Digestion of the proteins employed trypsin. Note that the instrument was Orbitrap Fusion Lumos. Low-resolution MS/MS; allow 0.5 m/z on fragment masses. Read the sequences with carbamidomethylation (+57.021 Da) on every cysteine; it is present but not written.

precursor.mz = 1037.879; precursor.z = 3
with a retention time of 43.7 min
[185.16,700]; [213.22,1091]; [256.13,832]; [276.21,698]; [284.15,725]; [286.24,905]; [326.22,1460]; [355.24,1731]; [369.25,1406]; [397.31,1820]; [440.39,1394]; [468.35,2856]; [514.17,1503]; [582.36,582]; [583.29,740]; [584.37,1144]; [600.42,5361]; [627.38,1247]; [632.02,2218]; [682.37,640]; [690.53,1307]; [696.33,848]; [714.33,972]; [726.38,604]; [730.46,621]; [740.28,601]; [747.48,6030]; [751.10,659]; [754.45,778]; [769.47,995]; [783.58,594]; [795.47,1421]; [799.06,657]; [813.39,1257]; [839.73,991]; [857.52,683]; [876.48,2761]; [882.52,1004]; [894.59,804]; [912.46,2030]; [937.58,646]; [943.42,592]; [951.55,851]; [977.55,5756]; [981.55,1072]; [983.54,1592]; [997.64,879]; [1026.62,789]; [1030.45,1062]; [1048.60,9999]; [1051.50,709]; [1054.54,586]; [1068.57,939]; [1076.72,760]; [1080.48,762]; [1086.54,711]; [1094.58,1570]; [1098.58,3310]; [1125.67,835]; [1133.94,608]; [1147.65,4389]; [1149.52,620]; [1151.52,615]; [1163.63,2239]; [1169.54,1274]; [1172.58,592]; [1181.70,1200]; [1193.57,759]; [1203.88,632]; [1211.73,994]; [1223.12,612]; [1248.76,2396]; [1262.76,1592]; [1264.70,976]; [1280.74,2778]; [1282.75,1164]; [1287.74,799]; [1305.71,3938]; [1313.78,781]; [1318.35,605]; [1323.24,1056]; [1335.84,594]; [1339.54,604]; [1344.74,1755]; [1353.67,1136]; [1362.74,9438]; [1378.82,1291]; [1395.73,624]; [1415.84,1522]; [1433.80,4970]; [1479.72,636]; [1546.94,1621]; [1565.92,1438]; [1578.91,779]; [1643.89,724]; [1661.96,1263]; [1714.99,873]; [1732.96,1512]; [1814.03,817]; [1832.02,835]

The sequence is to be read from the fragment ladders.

The precursor appears at m/z 1037.879 with charge 3+; its neutral mass is 3110.615 Da.

y ladder, starting at 19.018 for water plus a proton, read from the C-terminus:
y2 276.21: +257.19 = possibly A + W, or C(+57.02) + P, or E + K/Q, or R + T (order not shown)
y? 600.42: +324.21 = an open gap
y? 747.48: +147.06 = F
y? 876.48: +129.00 = E
y? 977.55: +101.07 = T
y? 1048.60: +71.05 = A
y? 1147.65: +99.05 = V
y? 1248.76: +101.11 = T
y? 1305.71: +56.95 = G
y? 1362.74: +57.03 = G
y? 1433.80: +71.06 = A
y? 1546.94: +113.14 = L/I
y? 1661.96: +115.02 = D
y? 1732.96: +71.00 = A
y? 1832.02: +99.06 = V
Last y ion to MH+: 1279.60 = an open gap

Series: b; read from: N-terminus; start: a proton (1.007):
b2 213.22: +212.21 = possibly D + P, or L/I + V (order not shown)
b3 326.22: +113.00 = L/I
b4 397.31: +71.09 = A
b5 468.35: +71.04 = A
b? 981.55: +513.20 = an open gap
b? 1094.58: +113.03 = L/I
b? 1181.70: +87.12 = S
b? 1280.74: +99.04 = V
b? 1565.92: +285.18 = possibly E + R, or V + W (order not shown)

Partial sequence: [212.21]LAA[513.20]LSVVADLAGGTVATEF[324.21][257.19]. Leu and Ile weigh the same, so both are written L.

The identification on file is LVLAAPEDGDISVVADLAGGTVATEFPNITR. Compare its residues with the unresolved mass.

LV weighs 212.152, for the gap of 212.21.
PEDGD weighs 513.171, for the gap of 513.20.
PNI weighs 324.180, for the gap of 324.21.
TR weighs 257.149, for the gap of 257.19.
Whole peptide: calculated 3110.614 Da, measured 3110.615.

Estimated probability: 99%
Identified fragments: 1048.60 = y9; 1362.74 = y13; 747.48 = y6; 977.55 = y8; 600.42 = y5; 1433.80 = y14; 1147.65 = y10; 1305.71 = y12; 468.35 = b5; 1280.74 = b13; 876.48 = y7; 1248.76 = y11; 1163.63 = b12-H2O; 397.31 = b4; 1344.74 = y13-H2O; 1546.94 = y15; 1262.76 = b13-H2O; 1094.58 = b11; 1415.84 = y14-H2O; 1732.96 = y17; 326.22 = b3; 1565.92 = b16; 440.39 = a5; 690.53 = b14++; 1661.96 = y16; 1181.70 = b12; 213.22 = b2; 981.55 = b10; 1832.02 = y18; 1814.03 = y18-H2O; 1287.74 = y12-H2O; 1313.78 = y26-H2O++; 1076.72 = b11-H2O; 583.29 = y5-NH3; 1643.89 = y16-H2O; 185.16 = a2; 276.21 = y2; 730.46 = y6-NH3; 783.58 = b16++; 582.36 = y5-H2O